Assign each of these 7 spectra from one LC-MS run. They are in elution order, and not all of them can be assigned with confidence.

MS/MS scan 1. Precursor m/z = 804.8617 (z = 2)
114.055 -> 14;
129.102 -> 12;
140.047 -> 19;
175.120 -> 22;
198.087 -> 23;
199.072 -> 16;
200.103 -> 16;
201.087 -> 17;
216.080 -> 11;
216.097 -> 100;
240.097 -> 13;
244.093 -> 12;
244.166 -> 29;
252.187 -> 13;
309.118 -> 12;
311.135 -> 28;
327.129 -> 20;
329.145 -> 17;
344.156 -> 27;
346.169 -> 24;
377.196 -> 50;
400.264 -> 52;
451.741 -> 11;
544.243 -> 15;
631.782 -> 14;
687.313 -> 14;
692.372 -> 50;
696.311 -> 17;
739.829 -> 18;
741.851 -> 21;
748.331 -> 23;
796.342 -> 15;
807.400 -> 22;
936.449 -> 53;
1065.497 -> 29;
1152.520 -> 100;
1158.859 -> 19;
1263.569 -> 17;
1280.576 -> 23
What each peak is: y2 (244.166), y3 (400.264), y5 (692.372), y6 (807.400), y7 (936.449), y8 (1065.497), y9 (1152.520), y10 (1280.576), y12^2 (748.331), b1 (114.055), b2 (201.087), b3 (329.145), b5 (544.243), y1-18 (129.102), y10-17 (1263.569), y10-18^2 (631.782), y11-17^2 (696.311), y12-17^2 (739.829), b3-18 (311.135), precursor-17^2 (796.342), int(SQ-18) (198.087), int(SQ) (216.097), int(SQQ) (344.156)
Likeliest peptide: [Acetyl]-ASQQSEEDYERPK, probability 0.99
Backbone bonds with an ion: 10 of 12
Stretches of unproven order: Y9-E10, P12-K13

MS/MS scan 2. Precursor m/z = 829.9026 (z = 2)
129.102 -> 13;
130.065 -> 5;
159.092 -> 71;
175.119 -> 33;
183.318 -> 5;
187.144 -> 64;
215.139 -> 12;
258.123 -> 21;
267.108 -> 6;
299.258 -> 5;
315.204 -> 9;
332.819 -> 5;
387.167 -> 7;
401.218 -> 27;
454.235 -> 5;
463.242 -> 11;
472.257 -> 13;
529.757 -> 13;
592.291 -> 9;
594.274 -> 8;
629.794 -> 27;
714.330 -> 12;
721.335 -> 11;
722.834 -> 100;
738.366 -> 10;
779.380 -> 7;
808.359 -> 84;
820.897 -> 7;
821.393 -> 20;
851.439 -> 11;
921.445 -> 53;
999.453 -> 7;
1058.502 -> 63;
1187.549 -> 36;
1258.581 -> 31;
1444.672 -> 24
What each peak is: y1 (175.119), y3 (463.242), y4 (592.291), y5 (721.335), y6 (808.359), y7 (921.445), y8 (1058.502), y8^2 (529.757), y9 (1187.549), y9^2 (594.274), y10 (1258.581), y10^2 (629.794), y11 (1444.672), y11^2 (722.834), y12^2 (779.380), b2 (215.139), b3 (401.218), b4 (472.257), b6 (738.366), b7 (851.439), y11-17^2 (714.330), a2 (187.144), precursor-18^2 (820.897), precursor-17^2 (821.393), int(WA) (258.123), int(EH) (267.108), int(WAE) (387.167), immonium W (159.092)
Likeliest peptide: TIWAEHLSEEC[Carbamidomethyl]KR, probability 0.99
Backbone bonds with an ion: 11 of 12
Stretches of unproven order: C11-K12

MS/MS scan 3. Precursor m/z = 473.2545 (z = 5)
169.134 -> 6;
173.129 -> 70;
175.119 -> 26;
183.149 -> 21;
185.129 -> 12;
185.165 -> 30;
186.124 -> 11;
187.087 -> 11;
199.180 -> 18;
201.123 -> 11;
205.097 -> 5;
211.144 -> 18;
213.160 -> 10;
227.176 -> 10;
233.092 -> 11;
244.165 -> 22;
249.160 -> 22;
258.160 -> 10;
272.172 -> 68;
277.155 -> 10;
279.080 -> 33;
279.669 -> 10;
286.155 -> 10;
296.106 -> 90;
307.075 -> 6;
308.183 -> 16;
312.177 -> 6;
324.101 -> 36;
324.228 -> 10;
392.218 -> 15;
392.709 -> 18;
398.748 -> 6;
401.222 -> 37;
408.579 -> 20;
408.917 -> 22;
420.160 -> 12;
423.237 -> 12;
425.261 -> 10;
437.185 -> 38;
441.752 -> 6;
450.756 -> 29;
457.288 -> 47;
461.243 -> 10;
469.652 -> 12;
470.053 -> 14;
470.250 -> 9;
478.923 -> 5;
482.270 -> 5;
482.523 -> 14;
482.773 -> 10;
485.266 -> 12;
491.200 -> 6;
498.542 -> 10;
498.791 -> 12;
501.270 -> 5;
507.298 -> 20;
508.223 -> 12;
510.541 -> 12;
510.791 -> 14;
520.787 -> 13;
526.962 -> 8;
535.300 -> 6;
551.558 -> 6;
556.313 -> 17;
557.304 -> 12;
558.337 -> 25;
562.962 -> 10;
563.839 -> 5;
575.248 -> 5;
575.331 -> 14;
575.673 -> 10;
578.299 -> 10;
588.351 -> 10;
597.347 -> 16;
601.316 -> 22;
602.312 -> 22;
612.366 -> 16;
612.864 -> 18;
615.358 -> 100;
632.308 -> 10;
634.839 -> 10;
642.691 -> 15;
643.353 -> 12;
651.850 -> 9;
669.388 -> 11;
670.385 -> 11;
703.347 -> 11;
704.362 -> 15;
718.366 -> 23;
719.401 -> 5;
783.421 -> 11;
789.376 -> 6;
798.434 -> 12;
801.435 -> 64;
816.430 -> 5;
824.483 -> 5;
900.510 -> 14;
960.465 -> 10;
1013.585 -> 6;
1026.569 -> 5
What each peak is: y1 (175.119), y2 (272.172), y4 (457.288), y5 (558.337), y5^2 (279.669), y6 (615.358), y6^2 (308.183), y7 (801.435), y7^2 (401.222), y8 (900.510), y8^2 (450.756), y9 (1013.585), y9^2 (507.298), y10^2 (563.839), y11^2 (612.366), y11^3 (408.579), y15^3 (575.331), y17^3 (642.691), b2 (324.101), b3 (437.185), b4 (508.223), b15^3 (602.312), y6-18 (597.347), y7-18 (783.421), y7-18^2 (392.218), y7-17^2 (392.709), y8-18^2 (441.752), a2 (296.106), precursor-18^5 (469.652), int(PL-28) (183.149), int(LA) (185.129), int(IV-28) (185.165), int(GK) (186.124), int(LI-28) (199.180), int(PL) (211.144), int(IV) (213.160), int(LI) (227.176), int(YL-28) (249.160), int(VW-28) (258.160), int(YL) (277.155), int(VW) (286.155), int(PLI) (324.228), int(KEDK) (501.270), y11^3 iso1 (408.917), y11^2 iso1 (612.864)
Likeliest peptide: C[Carbamidomethyl]YLAMKEDKPLIVWGTGKPR, probability 0.99
Backbone bonds with an ion: 14 of 19
Stretches of unproven order: C1-Y2, K6-K9, G17-K18

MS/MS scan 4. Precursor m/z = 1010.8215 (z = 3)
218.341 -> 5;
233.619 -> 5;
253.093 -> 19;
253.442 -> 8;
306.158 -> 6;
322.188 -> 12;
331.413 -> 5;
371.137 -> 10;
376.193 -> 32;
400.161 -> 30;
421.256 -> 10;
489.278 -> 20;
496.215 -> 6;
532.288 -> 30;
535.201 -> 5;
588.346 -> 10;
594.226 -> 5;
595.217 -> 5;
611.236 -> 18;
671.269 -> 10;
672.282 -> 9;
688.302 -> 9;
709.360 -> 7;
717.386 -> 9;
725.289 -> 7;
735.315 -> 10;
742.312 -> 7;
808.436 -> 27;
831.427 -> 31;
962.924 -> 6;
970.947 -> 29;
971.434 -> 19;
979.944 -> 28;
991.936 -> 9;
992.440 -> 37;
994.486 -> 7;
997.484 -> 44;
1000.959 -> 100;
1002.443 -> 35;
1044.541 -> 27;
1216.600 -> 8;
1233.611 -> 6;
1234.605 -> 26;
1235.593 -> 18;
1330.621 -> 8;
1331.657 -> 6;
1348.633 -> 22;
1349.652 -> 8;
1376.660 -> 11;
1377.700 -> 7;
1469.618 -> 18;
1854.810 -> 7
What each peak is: -
Likeliest peptide: not identified

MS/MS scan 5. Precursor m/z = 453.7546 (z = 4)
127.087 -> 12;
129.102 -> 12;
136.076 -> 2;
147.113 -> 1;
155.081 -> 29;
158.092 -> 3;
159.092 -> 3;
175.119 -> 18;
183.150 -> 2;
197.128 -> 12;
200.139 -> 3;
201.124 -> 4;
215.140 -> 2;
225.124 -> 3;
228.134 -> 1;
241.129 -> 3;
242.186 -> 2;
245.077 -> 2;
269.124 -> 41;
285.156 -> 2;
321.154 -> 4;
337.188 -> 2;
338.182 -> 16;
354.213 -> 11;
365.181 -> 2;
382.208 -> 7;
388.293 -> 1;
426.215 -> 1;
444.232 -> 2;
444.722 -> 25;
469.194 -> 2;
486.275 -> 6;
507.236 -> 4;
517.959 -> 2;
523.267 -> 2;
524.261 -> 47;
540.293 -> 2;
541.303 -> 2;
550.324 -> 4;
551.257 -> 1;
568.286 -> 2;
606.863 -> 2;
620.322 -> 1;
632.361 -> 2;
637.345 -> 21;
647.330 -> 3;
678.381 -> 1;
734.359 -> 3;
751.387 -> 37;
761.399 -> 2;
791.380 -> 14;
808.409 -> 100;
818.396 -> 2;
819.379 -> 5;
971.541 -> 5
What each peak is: y1 (147.113), y3 (388.293), y5 (632.361), y6 (761.399), y8 (971.541), y8^2 (486.275), y9^2 (550.324), y10^2 (606.863), y1-18 (129.102), b2-18 (225.124), b4-18 (469.194), a2 (215.140)
Likeliest peptide: ELEDLLKPLEDELKK, probability 0.90
Backbone bonds with an ion: 7 of 14
Stretches of unproven order: E1-L5, P8-L9, D11-E12, L13-K14

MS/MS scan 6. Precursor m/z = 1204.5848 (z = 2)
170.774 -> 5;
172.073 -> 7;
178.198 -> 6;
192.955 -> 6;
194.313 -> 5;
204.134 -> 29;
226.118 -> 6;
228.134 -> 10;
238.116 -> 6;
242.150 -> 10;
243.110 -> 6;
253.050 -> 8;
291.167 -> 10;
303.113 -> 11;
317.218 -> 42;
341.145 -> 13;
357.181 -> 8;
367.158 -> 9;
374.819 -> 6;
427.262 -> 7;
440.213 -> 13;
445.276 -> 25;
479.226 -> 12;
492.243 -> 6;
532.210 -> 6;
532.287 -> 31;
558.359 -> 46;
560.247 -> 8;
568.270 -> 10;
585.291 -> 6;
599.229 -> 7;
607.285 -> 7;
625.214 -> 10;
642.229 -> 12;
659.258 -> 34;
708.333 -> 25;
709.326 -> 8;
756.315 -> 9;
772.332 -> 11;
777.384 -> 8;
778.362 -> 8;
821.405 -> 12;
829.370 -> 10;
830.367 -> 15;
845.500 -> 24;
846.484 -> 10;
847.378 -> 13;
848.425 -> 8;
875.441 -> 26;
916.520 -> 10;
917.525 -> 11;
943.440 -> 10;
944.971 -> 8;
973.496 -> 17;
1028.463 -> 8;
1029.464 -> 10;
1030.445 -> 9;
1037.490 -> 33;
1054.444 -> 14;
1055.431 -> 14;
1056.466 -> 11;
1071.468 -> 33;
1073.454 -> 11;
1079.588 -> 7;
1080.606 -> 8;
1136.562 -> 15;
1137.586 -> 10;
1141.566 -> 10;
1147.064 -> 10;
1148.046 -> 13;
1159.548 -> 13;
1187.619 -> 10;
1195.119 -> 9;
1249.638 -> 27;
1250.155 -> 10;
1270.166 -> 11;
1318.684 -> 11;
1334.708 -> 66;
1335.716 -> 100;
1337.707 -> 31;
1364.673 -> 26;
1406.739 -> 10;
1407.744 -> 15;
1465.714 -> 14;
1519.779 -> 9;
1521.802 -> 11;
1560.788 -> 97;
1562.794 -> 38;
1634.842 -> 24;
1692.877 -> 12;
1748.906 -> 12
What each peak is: y8 (875.441), y11 (1249.638), y13 (1465.714), y20^2 (1147.064), b3 (341.145), b4 (440.213), b5 (568.270), b7 (830.367), b8 (943.440), y14-18 (1560.788)
Likeliest peptide: DPQVQDFLESNFLGEQVDSIK, probability 0.90
Backbone bonds with an ion: 8 of 20
Stretches of unproven order: P2-Q3, D6-F7, E9-S10, N11-L13, G14-K21

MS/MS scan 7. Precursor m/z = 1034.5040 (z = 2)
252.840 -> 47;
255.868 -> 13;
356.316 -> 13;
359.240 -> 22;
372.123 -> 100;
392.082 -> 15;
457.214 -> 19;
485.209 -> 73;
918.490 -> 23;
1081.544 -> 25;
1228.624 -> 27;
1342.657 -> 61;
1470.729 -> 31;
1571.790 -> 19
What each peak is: y3 (359.240), y8 (918.490), y9 (1081.544), y10 (1228.624), y11 (1342.657), y12 (1470.729), b3 (372.123), b4 (485.209), a4 (457.214)
Likeliest peptide: [Gln->pyro-Glu]-QMELLQNFYETTLDALR, probability 0.99
Backbone bonds with an ion: 8 of 16
Stretches of unproven order: Q1-E3, E10-D14, A15-R17

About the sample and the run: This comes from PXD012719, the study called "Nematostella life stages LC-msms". Sampled organism(s): Nematostella vectensis. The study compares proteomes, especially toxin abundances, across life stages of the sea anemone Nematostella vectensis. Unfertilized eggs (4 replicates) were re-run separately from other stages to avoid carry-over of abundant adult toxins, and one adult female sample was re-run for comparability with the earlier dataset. Protein digestion was performed with trypsin. Mass spectrometer: Q Exactive. Fragmentation method: HCD.